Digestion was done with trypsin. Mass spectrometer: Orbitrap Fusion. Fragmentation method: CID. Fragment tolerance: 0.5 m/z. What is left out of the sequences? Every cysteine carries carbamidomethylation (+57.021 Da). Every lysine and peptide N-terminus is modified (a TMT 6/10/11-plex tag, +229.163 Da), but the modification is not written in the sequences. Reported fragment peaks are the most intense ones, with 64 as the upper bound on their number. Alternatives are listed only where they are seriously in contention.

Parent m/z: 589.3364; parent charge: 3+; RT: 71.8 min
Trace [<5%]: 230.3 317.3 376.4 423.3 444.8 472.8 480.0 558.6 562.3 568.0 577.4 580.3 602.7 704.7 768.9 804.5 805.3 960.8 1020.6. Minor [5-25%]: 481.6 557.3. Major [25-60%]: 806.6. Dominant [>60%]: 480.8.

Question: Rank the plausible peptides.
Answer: EKEDPFGEK 98%

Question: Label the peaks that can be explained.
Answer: y(1) 376.4 | b(4)^2 480.8 | y(3) 562.3 | y(5) 806.6

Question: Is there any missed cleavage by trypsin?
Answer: The count is 1, after K2.

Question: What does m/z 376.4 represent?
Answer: You are looking at y(1) at m/z 376.4, which corresponds to the last residue (K), charge 1+.